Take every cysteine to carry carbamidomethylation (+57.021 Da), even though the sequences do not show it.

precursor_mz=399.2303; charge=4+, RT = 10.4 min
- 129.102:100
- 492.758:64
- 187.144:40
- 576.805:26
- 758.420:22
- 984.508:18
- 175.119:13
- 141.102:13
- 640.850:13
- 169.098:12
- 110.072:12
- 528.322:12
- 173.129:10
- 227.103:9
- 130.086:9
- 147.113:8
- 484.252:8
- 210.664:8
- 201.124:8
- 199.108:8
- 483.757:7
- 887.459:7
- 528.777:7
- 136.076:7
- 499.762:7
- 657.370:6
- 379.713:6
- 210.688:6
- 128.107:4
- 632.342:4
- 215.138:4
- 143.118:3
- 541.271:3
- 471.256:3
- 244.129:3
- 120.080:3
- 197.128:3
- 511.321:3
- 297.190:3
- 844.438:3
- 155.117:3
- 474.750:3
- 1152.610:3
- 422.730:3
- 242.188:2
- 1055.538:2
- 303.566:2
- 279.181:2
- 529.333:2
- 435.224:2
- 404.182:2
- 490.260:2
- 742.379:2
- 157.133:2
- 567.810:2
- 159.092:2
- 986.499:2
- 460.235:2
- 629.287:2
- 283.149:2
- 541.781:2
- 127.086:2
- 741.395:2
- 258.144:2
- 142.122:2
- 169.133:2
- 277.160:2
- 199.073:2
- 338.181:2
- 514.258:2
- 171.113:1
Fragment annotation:
y2 +PQ 244.129
y4 +KR 528.322
y5 +E 657.370
y6 +T 758.420
y6²⁺ 379.713
y7 +E 887.459
y8 +P 984.508
y8²⁺ 492.758
y9 +A 1055.538
y10 +P 1152.610
y10²⁺ 576.805
y11²⁺ +K 640.850
b2 +VT 201.124
y2-NH3 227.103
y6-NH3 741.395
y7-H2O²⁺ 435.224
y8-H2O²⁺ 483.757
y8-NH3²⁺ 484.252
y11-NH3²⁺ 632.342
b6-NH3²⁺ 297.190
a2 173.129
int PA-CO 141.102
int PA 169.098
int TI-CO 187.144
int TI-H2O 197.128
int TI 215.138
int IK 242.188
int EK 258.144
Sequences that fit:
#1 VTIKPAPETEKRPQ [very high, 99%]
Monoisotopic mass: 1592.8886 Da
Precursor mass error: +2.2 ppm
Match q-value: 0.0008
From protein: Complement C3 (C3, P01024)
Position in protein: 1365-1378
Observed mass: 1592.892 Da
Order not shown by the fragments: V1-T2, K11-R12, P13-Q14

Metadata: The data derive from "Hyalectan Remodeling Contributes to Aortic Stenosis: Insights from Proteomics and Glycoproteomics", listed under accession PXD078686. The sample derives from Homo sapiens. Recorded for this sample: material: aortic valve leaflet; extract: 4 M guanidine hydrochloride extract (core matrisome), deglycosylated. The digesting enzyme was trypsin. Setup: Q Exactive HF, HCD.